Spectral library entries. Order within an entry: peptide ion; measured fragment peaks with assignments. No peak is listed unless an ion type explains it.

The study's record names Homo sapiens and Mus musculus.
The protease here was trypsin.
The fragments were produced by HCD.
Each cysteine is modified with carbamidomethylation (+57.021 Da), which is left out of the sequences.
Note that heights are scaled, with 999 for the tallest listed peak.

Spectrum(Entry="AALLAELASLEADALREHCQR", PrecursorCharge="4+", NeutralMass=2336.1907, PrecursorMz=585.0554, masses=[102.055, 110.071, 115.087, 143.081, 175.119, 256.165, 298.212, 314.171, 341.255, 369.249, 385.207, 427.252, 440.285, 535.268, 569.333, 592.783, 600.267, 628.301, 692.821, 729.307, 749.363, 792.880, 828.398, 884.939, 949.465, 984.981], heights=[399, 153, 755, 689, 416, 999, 249, 792, 103, 168, 163, 132, 104, 547, 134, 169, 210, 455, 620, 105, 359, 769, 692, 336, 179, 247], ann=["E immonium", "H immonium", "a2", "b2", "y1", "b3", "internal ALL", "internal LAE", "a4", "b4", "internal AELA", "internal LLAE", "b5", "y8 2+", "b6", "y9 2+", "y4", "y10 2+", "y11 2+", "y5", "y12 2+", "y13 2+", "y14 2+", "y15 2+", "y16 2+", "y17 2+"])
Confidence in the match: 99%

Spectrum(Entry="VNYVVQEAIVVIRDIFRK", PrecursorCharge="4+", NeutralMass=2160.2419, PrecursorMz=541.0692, masses=[101.071, 102.055, 120.081, 129.102, 136.076, 147.113, 157.134, 185.129, 185.165, 197.092, 213.160, 214.119, 228.134, 235.144, 250.118, 258.108, 263.139, 278.113, 377.181, 448.253, 459.222, 474.292, 476.251, 523.829, 563.365, 573.360, 575.318, 629.903, 665.422, 665.917, 729.940, 785.457, 793.972, 843.508], heights=[378, 297, 490, 243, 409, 135, 197, 109, 200, 120, 122, 583, 175, 250, 164, 121, 187, 143, 756, 106, 122, 134, 533, 431, 131, 999, 174, 943, 676, 723, 822, 268, 342, 405], ann=["Q immonium", "E immonium", "F immonium", "y1-H2O", "Y immonium", "y1", "internal AI-CO", "internal AI", "internal IV-CO", "b2-NH3", "internal IV", "b2", "internal VQ", "internal YV-CO", "internal NY-CO", "internal QE", "internal YV", "internal NY", "b3", "a4", "b4-NH3", "y7 2+", "b4", "y8 2+", "y4", "y9 2+", "b5", "y10 2+", "y11 2+", "y11 2+ isotope", "y12 2+", "y13-NH3 2+", "y13 2+", "y14 2+"])
Confidence in the match: 99%

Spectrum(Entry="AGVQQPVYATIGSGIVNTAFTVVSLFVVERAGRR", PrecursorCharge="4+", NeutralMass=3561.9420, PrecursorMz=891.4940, masses=[101.071, 120.081, 136.076, 169.134, 175.119, 197.129, 200.139, 228.134, 257.124, 315.166, 339.165, 356.192, 360.192, 431.229, 466.240, 467.224, 484.251, 532.278, 645.372, 680.372, 694.905, 744.442, 794.966, 843.435, 868.502, 904.022, 914.471, 954.546, 997.509, 1002.564, 1003.054, 1011.568, 1015.525, 1027.243, 1052.101, 1052.594, 1061.100, 1146.150, 1189.672, 1209.675, 1218.187, 1274.725, 1325.235], heights=[215, 219, 282, 218, 833, 223, 157, 660, 383, 148, 148, 472, 164, 179, 134, 131, 579, 188, 159, 194, 164, 193, 294, 182, 660, 562, 202, 469, 146, 219, 317, 985, 211, 360, 121, 294, 999, 363, 222, 284, 800, 210, 155], ann=["a2", "F immonium", "Y immonium", "internal PV-CO", "y1", "internal PV", "a3", "b3", "internal QQ", "internal VNT", "b4-NH3", "b4", "internal PVY", "internal PVYA", "b5-H2O", "b5-NH3", "b5", "internal PVYAT", "y11 2+", "b7", "y12 2+", "y13 2+", "y14 2+", "b8", "y15 2+", "y16 2+", "b9", "y17 2+", "b10-H2O", "y18-H2O 2+", "y18-NH3 2+", "y18 2+", "b10", "y29 3+", "y19-H2O 2+", "y19-NH3 2+", "y19 2+", "y21 2+", "y22 2+", "y23-NH3 2+", "y23 2+", "y24 2+", "y25 2+"])
Confidence in the match: 99%

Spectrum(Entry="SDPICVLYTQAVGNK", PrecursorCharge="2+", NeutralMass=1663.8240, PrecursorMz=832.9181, masses=[101.071, 129.102, 130.086, 133.043, 136.076, 143.118, 147.113, 157.097, 171.113, 183.149, 185.092, 211.144, 213.087, 232.112, 260.106, 261.157, 300.119, 318.177, 371.174, 373.191, 385.209, 413.202, 417.247, 464.213, 470.243, 488.285, 573.231, 583.332, 616.343, 672.304, 717.391, 731.888, 880.451, 975.519, 993.537, 1092.608, 1252.637], heights=[226, 536, 221, 160, 579, 256, 320, 136, 126, 999, 163, 480, 107, 151, 202, 237, 655, 493, 572, 179, 172, 182, 255, 105, 337, 256, 151, 134, 148, 148, 373, 179, 634, 111, 756, 375, 687], ann=["Q immonium", "y1-H2O", "y1-NH3", "C(cam) immonium", "Y immonium", "internal AV-CO", "y1", "internal VG", "internal AV", "internal PI-CO", "internal DP-CO", "internal PI", "internal DP", "internal CV-CO", "internal CV", "y2", "b3", "y3", "internal PIC", "internal ICV", "a4", "b4", "y4", "internal YTQA", "internal PICV", "y5", "b5", "internal PICVL", "y6", "b6", "y7", "y13 2+", "y8", "y9-H2O", "y9", "y10", "y11"])
Confidence in the match: 99%

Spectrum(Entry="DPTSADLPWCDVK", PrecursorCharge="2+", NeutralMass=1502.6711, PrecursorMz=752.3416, masses=[129.102, 130.086, 147.113, 159.091, 185.092, 213.087, 246.181, 286.139, 296.123, 314.134, 383.154, 444.166, 454.193, 472.203, 521.238, 559.197, 587.231, 658.262, 707.318, 804.370, 917.452, 1032.479, 1103.519, 1190.552, 1291.604], heights=[326, 230, 397, 186, 481, 393, 179, 146, 272, 325, 212, 111, 149, 134, 317, 458, 181, 171, 102, 999, 278, 205, 181, 206, 127], ann=["y1-H2O", "y1-NH3", "y1", "W immonium", "a2", "b2", "y2", "a3", "b3-H2O", "b3", "b4-H2O", "internal PWC", "b5-H2O", "b5", "y4", "internal PWCD", "b6", "internal PWCDV", "y5", "y6", "y7", "y8", "y9", "y10", "y11"])
Confidence in the match: 99%